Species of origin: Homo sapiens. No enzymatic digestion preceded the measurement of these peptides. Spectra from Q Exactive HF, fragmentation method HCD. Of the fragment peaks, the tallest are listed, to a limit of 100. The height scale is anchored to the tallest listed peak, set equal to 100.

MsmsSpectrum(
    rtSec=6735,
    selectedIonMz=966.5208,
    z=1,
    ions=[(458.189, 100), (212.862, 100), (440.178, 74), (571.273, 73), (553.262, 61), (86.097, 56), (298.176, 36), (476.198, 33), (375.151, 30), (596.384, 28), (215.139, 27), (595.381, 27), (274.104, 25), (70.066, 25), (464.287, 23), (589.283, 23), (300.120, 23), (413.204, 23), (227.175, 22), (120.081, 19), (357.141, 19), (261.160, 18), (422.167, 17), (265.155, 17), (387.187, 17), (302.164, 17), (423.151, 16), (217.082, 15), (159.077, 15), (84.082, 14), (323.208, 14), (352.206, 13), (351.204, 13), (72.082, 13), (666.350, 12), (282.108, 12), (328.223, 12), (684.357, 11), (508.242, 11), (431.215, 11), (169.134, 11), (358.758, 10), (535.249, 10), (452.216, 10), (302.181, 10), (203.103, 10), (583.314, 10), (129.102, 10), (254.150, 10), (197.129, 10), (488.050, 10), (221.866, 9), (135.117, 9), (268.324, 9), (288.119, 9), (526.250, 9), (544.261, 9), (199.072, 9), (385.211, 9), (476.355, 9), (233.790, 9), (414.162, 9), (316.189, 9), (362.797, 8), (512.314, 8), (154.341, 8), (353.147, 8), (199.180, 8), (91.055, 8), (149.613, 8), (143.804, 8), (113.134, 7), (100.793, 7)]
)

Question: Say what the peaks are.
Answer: b5-H2O 458.19, b6-H2O 571.27, immonium L/I 86.10, internal TTI-H2O 298.18, b5 476.20, b4 375.15, b3 274.10, b6 589.28, immonium F 120.08, b4-H2O 357.14, y2 265.16, b2 159.08, immonium V 72.08, internal TIL 328.22, b7-H2O 684.36, internal DTTI 431.22, internal ADT 288.12, internal TTI 316.19

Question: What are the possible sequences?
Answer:
1) SADTTILFV - 0.99

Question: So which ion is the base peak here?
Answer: That peak, m/z 458.189, is b5-H2O: the first 5 residues (SADTT), charge 1+ after loss of water.

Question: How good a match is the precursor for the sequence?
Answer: Against the calculated m/z of 966.5142, the error is +6.8 ppm.